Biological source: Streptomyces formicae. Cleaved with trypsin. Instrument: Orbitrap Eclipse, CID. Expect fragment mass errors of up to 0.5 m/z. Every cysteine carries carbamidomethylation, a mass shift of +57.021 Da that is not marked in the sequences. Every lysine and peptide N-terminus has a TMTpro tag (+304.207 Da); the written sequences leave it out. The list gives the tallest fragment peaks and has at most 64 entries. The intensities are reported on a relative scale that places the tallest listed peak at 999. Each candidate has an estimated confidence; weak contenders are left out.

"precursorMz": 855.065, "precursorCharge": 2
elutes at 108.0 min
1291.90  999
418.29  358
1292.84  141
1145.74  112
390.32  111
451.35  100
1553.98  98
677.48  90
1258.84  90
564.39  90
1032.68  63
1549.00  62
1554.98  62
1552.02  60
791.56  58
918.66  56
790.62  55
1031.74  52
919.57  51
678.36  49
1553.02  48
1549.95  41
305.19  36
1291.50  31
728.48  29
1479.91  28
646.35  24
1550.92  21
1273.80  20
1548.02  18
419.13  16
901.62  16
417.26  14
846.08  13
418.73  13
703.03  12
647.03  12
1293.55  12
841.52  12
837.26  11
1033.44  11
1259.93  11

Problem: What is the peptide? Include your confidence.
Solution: {"IPYLQLLLK": 0.99}

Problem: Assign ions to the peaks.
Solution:
- 390.32: a1
- 418.29: b1
- 451.35: y1
- 564.39: y2
- 646.35: y8^2
- 677.48: y3
- 790.62: y4
- 791.56: b4
- 918.66: y5
- 919.57: b5
- 1031.74: y6
- 1032.68: b6
- 1145.74: b7
- 1258.84: b8
- 1259.93: b8 iso1
- 1291.90: y8
- 1292.84: y8 iso1

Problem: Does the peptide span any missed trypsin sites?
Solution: No missed sites.

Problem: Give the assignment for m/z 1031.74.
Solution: It is y6 at m/z 1031.74: the last 6 residues (LQLLLK), charge 1+.

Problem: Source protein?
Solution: Putative DNA-binding protein (KY5_1915c, A0A291Q621), residues 56 to 64.

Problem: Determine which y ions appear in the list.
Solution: y1, y2, y3, y4, y5, y6 and y8.